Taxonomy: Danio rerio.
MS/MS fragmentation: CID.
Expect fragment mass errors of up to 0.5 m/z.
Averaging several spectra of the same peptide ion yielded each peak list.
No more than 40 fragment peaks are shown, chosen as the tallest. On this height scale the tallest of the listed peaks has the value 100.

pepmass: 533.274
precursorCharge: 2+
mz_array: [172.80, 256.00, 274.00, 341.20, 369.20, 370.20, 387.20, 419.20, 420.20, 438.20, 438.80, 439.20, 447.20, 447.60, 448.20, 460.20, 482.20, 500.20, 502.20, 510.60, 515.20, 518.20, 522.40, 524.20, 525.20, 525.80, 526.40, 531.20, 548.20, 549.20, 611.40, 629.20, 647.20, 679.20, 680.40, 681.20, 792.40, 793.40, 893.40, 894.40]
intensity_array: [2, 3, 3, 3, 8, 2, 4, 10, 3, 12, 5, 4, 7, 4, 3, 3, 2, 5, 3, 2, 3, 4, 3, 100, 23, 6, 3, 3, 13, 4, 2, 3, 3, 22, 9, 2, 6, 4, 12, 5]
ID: TATIMEPFR, probability 0.99
Intensity explained: 74%
Cleavages seen: 5 of 8
Order taken from the database: T1-A2, P7-R9
Peak identities: 524.20 prec-H2O++, 679.20 y(5), 548.20 y(4), 438.20 y(7)-H2O++, 893.40 y(7), 419.20 y(3), 369.20 b(4)-H2O, 447.20 y(7)++, 792.40 y(6), 894.40 y(7) isotope, 500.20 b(5)-H2O, 518.20 b(5), 549.20 y(4) isotope, 387.20 b(4), 793.40 y(6) isotope, 647.20 b(6), 629.20 b(6)-H2O, 531.20 y(4)-NH3, 256.00 b(3)-H2O, 420.20 y(3) isotope, 274.00 b(3), 370.20 b(4)-H2O isotope